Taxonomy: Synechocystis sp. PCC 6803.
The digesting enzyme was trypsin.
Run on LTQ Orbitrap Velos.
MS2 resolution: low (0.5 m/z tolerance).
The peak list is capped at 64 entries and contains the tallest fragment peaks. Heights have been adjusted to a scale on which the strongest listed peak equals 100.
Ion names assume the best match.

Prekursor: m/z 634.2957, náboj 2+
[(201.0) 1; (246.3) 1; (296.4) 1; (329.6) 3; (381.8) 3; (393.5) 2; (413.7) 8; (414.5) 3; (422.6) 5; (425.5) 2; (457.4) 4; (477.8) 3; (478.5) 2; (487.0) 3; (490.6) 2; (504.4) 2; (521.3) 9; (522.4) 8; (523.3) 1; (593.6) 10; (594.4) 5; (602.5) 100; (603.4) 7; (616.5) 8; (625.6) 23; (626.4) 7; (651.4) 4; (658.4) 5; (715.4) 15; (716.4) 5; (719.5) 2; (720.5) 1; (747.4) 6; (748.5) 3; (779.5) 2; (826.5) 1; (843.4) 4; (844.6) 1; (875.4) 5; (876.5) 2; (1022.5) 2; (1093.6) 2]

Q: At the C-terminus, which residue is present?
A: Arginine, R.

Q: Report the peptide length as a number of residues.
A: Peptide length = 11 residues.

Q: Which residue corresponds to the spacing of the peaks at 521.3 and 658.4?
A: The gap comes to 137.1. The residue that fits is histidine (H), residue mass 137.1.

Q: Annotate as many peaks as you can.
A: 246.3 y2; 329.6 y5²⁺; 477.8 y8-H2O²⁺; 521.3 y4; 625.6 precursor-H2O²⁺; 658.4 y5; 715.4 y6; 716.4 y6 isotope; 747.4 b7; 748.5 b7 isotope; 843.4 y7; 844.6 y7 isotope; 875.4 b8; 876.5 b8 isotope; 1022.5 b9

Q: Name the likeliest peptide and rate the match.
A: (pyro)-QLAEQGHQM(ox)AR
Est. probability: 0.99

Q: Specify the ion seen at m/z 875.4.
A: The identity of the m/z 875.4 peak is b8: the first 8 residues (QLAEQGHQ), charge 1+.